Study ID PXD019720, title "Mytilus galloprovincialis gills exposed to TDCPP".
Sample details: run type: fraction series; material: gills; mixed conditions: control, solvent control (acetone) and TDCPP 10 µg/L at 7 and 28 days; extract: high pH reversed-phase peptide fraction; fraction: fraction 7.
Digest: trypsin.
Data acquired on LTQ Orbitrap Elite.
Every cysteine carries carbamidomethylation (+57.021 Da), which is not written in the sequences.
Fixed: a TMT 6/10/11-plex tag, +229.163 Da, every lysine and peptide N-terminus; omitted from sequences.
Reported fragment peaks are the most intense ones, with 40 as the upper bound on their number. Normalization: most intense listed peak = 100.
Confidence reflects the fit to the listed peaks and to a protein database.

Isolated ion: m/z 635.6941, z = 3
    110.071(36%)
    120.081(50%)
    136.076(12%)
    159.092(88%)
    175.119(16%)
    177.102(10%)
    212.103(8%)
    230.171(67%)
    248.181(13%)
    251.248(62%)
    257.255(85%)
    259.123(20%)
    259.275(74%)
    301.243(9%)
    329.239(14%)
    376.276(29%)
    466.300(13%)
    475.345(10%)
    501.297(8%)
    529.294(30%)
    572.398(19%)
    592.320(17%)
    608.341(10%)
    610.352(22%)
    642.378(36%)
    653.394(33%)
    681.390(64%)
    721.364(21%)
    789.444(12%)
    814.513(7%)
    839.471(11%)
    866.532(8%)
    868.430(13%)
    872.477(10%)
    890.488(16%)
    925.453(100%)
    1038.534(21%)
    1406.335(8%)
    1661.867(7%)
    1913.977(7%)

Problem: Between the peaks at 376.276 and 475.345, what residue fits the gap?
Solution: A residue mass of 99.068, that of valine (V), matches the observed gap of 99.069.

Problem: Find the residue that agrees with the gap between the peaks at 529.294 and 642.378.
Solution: The spacing comes out at 113.084. That corresponds to leucine or isoleucine (L/I), residue mass 113.084.

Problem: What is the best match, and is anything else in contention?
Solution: GGNAIFTMPNTPVK
Confidence: confident, 99%

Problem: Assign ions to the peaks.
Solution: 230.171 [intact tag], 120.081 [immonium F], 642.378 [b(5)], 529.294 [b(4)], 376.276 [y(1)], 572.398 [y(3)], 890.488 [b(7)], 789.444 [b(6)], 475.345 [y(2)], 872.477 [b(7)-H2O], 866.532 [y(6)-H2O], 501.297 [a(4)]

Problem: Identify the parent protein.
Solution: Sulfide:quinone oxidoreductase, mitochondrial (MGAL_10B058865, A0A8B6HA03), residues 174 to 187.

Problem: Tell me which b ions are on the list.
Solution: b4, b5, b6 and b7.

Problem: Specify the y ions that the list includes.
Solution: y1, y2 and y3.

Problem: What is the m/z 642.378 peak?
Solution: Ion: b(5). m/z: 642.378. Corresponds to the first 5 residues (GGNAI), charge 1+.